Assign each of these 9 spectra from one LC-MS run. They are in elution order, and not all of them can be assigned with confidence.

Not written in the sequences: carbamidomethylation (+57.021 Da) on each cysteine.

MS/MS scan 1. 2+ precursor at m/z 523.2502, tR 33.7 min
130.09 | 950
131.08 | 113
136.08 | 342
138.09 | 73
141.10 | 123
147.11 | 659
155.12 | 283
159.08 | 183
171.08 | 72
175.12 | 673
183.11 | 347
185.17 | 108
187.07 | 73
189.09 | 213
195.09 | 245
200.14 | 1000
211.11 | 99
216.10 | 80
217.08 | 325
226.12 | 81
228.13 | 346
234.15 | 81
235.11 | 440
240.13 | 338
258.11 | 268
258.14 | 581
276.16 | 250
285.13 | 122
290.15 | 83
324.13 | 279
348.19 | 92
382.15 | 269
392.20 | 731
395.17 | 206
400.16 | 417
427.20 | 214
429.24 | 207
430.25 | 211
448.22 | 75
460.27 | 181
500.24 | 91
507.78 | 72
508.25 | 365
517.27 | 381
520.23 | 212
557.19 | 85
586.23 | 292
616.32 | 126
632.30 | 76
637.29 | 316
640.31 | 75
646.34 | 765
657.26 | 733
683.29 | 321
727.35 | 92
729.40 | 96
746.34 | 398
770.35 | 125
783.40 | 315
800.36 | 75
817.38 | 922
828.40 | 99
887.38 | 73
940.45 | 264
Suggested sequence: DFHGEALEK
Probability correct: 0.90
Monoisotopic mass: 1044.4876 Da | Precursor mass error: -1.7 ppm | Protein: Protein disulfide-isomerase (KK1_003181, A0A151SQ13) | Protein positions: 244-252
Matched peaks: 130.09 (y1-NH3) | 147.11 (y1) | 235.11 (a2) | 258.11 (internal-GEA) | 258.14 (y2-H2O) | 276.16 (y2) | 324.13 (internal-HGE) | 382.15 (b3-H2O) | 392.20 (y7 2+) | 395.17 (internal-HGEA) | 400.16 (b3) | 460.27 (y4) | 586.23 (b5) | 646.34 (y6) | 657.26 (b6) | 770.35 (b7) | 783.40 (y7)

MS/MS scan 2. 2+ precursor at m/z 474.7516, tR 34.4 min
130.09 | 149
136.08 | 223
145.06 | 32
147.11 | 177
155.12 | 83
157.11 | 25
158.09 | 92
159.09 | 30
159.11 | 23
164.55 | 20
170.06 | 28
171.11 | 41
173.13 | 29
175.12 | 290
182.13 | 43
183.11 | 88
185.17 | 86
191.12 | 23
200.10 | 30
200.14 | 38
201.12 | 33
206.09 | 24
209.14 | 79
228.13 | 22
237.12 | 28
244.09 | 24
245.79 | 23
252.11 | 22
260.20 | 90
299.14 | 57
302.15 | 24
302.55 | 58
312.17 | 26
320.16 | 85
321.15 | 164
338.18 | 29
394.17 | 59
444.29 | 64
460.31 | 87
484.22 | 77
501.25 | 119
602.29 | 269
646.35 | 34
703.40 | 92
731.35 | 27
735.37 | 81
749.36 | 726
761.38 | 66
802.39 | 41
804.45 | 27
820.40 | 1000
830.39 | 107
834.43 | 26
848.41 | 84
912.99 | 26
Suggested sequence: KAFTYYR
Probability correct: 0.99
Monoisotopic mass: 947.4865 Da | Precursor mass error: +2.3 ppm | Protein: Photosystem I assembly protein Ycf3 (ycf3, A0A1D8DCJ8) | Protein positions: 34-40
Matched peaks: 136.08 (Y immonium) | 157.11 (y1-H2O) | 158.09 (y1-NH3) | 175.12 (y1) | 182.13 (b2-H2O) | 183.11 (b2-NH3) | 200.14 (b2) | 302.15 (internal-AFT-H2O) | 320.16 (internal-AFT) | 321.15 (y2-NH3) | 338.18 (y2) | 484.22 (y3-NH3) | 501.25 (y3) | 602.29 (y4) | 731.35 (y5-H2O) | 749.36 (y5) | 802.39 (y6-H2O) | 820.40 (y6)

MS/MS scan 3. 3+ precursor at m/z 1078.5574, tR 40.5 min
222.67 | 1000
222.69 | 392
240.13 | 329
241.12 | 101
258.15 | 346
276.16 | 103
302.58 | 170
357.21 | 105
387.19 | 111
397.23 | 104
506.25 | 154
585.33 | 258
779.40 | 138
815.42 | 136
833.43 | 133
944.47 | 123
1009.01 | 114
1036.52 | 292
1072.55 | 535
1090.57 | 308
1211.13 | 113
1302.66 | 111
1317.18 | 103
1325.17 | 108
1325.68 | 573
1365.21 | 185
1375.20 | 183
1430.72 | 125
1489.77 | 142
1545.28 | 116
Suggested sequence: unknown

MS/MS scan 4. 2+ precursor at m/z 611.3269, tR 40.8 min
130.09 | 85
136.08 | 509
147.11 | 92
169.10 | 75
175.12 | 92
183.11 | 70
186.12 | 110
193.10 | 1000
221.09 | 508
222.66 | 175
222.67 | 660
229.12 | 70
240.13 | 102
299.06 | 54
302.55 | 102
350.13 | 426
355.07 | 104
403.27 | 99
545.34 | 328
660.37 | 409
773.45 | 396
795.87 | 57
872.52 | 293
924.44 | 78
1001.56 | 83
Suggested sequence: none found

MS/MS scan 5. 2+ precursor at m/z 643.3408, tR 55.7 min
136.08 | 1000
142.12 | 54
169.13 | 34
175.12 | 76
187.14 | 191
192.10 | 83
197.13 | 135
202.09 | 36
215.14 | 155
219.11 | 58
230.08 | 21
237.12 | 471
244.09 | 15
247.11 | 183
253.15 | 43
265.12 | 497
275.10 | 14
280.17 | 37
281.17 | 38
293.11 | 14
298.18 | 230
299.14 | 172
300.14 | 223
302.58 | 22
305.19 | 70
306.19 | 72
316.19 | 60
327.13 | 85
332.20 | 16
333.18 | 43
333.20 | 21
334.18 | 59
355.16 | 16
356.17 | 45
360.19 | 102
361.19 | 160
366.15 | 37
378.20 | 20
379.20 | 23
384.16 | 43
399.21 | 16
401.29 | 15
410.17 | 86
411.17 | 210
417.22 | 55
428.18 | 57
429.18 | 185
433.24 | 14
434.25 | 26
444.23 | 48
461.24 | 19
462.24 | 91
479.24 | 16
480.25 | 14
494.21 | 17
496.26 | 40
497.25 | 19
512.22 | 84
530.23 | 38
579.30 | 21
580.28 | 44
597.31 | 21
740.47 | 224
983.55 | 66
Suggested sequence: SSQNEPEIIIR
Probability correct: 0.25
Matched peaks: 175.12 (y1) | 401.29 (y3) | 740.47 (y6) | 983.55 (y8)

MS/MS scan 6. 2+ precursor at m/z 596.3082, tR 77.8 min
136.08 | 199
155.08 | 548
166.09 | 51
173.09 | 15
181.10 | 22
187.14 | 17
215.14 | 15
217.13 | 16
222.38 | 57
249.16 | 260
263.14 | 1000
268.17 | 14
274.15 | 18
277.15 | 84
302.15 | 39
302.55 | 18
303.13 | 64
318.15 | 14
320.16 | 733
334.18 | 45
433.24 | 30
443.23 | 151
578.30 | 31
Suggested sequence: no confident match

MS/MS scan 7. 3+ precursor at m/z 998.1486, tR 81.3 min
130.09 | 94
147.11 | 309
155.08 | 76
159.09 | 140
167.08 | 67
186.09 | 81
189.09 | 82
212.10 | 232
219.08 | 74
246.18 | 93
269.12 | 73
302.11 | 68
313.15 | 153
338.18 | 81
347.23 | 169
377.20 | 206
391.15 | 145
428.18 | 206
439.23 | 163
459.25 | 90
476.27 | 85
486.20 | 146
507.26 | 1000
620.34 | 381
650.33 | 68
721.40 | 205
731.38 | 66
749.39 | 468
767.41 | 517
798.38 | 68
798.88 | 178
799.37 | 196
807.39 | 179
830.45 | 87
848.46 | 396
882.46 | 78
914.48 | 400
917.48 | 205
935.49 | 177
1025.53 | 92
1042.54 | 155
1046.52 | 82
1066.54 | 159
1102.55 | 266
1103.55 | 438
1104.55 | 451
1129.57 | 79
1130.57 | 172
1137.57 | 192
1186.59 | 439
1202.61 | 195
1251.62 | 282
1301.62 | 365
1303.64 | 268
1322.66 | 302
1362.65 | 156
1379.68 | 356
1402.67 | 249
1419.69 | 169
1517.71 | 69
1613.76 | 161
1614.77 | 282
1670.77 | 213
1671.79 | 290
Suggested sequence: unassigned

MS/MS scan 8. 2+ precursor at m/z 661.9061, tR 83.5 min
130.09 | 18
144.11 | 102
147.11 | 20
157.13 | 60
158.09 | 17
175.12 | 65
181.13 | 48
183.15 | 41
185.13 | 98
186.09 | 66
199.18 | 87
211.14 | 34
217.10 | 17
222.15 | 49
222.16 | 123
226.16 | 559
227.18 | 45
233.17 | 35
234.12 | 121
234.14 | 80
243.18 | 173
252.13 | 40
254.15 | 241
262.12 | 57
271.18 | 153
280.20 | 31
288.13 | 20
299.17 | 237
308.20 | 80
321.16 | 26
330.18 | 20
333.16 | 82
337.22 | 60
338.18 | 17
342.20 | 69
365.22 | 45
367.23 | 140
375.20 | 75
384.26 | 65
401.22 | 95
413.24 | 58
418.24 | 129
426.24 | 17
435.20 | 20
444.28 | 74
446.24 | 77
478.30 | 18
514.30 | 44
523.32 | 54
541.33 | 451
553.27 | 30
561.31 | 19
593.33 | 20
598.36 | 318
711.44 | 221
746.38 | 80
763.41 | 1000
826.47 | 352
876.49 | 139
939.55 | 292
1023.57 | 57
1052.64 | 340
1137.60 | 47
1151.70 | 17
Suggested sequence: not identified
Seems to contain ions of: LANFIPLTNYR [z=2] - 175.12 (y1) | 185.13 (b2) | 299.17 (b3) | 338.18 (y2) | 446.24 (b4) | 553.27 (y4) | 763.41 (y6) | 876.49 (y7) | 1023.57 (y8) | 1137.60 (y9)

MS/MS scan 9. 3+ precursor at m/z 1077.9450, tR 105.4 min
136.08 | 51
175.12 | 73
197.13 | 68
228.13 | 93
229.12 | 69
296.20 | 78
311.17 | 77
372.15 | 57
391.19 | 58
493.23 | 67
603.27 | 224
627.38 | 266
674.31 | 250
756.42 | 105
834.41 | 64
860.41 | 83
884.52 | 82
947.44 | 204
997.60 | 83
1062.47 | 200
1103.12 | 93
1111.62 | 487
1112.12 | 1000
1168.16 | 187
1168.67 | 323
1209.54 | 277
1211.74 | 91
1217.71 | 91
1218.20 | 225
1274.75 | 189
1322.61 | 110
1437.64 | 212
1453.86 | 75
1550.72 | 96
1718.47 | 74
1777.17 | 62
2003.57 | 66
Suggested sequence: unidentified
Seems to contain ions of: ILSEYLDLFDSSVAPDESR [z=2] - 175.12 (y1) | 391.19 (y3) | 603.27 (y5) | 674.31 (y6) | 860.41 (y8) | 947.44 (y9) | 1062.47 (y10) | 1209.54 (y11) | 1322.61 (y12) | 1550.72 (y14)

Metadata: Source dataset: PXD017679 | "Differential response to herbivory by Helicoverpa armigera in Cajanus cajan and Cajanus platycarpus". The biological material was derived from Cajanus cajan. Leaf proteomes of pod borer susceptible Cajanus cajan and resistant wild relative Cajanus platycarpus are compared after Helicoverpa armigera herbivory. The design likely includes control and herbivore-fed leaves at time points such as 96 h. Sample details: material: leaf. Proteolytic enzyme: trypsin. Data were collected on Q Exactive HF.